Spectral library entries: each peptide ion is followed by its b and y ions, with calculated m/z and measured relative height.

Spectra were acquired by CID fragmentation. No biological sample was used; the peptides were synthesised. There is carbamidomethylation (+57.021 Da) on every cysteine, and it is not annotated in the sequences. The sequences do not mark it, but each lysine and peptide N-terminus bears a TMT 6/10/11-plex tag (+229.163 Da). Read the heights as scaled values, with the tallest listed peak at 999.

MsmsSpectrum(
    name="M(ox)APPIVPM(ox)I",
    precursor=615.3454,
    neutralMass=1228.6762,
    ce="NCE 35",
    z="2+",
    mzs=[279.137, 376.190, 377.206, 475.258, 588.343, 755.432, 853.485, 854.501],
    intensities=[20, 929, 250, 110, 20, 120, 20, 999],
    annotation=["y2", "y3", "b1", "y4", "y5", "b5", "y8", "b6"]
)

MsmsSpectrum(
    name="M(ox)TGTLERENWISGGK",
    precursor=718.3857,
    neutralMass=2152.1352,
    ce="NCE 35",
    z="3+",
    mzs=[289.179, 376.276, 377.206, 433.297, 438.761, 478.253, 490.319, 495.782, 517.779, 535.275, 560.303, 577.351, 582.300, 636.322, 638.354, 639.321, 690.435, 732.361, 749.406, 759.417, 788.903, 809.941, 832.419, 838.452, 860.930, 876.514, 878.449, 888.976, 889.441, 990.557, 1119.600, 1163.593, 1277.636],
    intensities=[19, 365, 154, 135, 58, 58, 307, 58, 115, 58, 77, 999, 96, 135, 788, 307, 672, 192, 115, 173, 653, 58, 211, 749, 96, 173, 288, 423, 480, 403, 58, 38, 58],
    annotation=["y4++", "y1", "b1", "y2", "y6++", "b2", "y3", "y7++", "b7++", "b3", "y8++", "y4", "b8++", "b4", "y9++", "b9++", "y5", "b10++", "b5", "y11++", "b11++", "y12++", "b12++", "y13++", "b13++", "y6", "b6", "y14++", "b14++", "y7", "y8", "b8", "b9"]
)

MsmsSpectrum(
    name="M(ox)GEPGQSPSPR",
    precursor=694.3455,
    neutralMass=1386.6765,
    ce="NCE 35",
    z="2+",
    mzs=[272.172, 377.206, 434.227, 456.257, 543.289, 563.270, 660.322, 671.347, 717.344, 728.369, 825.421, 845.402, 932.435, 954.464, 1011.485, 1116.519],
    intensities=[20, 60, 10, 90, 80, 370, 10, 60, 20, 20, 999, 70, 100, 30, 200, 60],
    annotation=["y2", "b1", "b2", "y4", "y5", "b3", "b4", "y6", "b5", "y7", "y8", "b6", "b7", "y9", "y10", "b9"]
)

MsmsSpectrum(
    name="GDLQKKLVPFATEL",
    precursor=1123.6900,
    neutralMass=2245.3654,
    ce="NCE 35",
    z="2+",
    mzs=[402.219, 515.303, 643.361, 677.350, 735.984, 776.419, 785.518, 834.045, 866.542, 907.579, 923.084, 943.098, 980.598, 993.621, 1000.619, 1058.143, 1246.761, 1357.877, 1470.961, 1570.030, 1604.019, 1732.077, 1845.161],
    intensities=[50, 30, 30, 150, 420, 40, 999, 30, 20, 150, 150, 150, 50, 150, 70, 360, 30, 50, 130, 430, 20, 10, 30],
    annotation=["b2", "b3", "b4", "y6", "b7++", "y7", "b8++", "b9++", "y11++", "b10++", "y12++", "b11++", "y13++", "b12++", "b5", "b13++", "y9", "b6", "b7", "b8", "y10", "y11", "y12"]
)